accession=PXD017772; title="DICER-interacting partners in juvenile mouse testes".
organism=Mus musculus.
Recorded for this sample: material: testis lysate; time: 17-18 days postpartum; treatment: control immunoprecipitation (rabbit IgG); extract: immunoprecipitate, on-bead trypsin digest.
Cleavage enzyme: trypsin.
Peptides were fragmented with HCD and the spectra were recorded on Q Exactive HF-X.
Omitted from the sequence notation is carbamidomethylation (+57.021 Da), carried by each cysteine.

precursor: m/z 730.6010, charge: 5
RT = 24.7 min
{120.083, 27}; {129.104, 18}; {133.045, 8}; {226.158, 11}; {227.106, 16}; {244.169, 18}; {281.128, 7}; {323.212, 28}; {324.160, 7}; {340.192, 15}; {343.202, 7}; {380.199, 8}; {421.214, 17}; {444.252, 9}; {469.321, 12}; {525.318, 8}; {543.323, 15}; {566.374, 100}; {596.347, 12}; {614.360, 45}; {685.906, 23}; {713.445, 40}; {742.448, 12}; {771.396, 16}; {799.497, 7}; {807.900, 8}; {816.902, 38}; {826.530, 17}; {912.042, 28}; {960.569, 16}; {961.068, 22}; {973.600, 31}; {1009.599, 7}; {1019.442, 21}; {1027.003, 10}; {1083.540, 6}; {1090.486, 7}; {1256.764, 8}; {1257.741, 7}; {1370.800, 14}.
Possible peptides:
1. IEPRIPKPSTPPGSSCPPGN[-17.0265]ILGGPSVFIFPPKPK [0.25]
Observed mass: 3647.969 Da
Peak identities:
120.083: immonium F
129.104: y(1)-H2O
133.045: immonium C(cam)
226.158: y(2)-H2O
227.106: internal EP
244.169: y(2)
323.212: internal PKP
340.192: b(3)
469.321: y(4)
566.374: y(5)
685.906: b(13)(2+)
713.445: y(6)
742.448: y(14)(2+)
826.530: y(7)
973.600: y(8)
1256.764: y(11)
1370.800: b(13)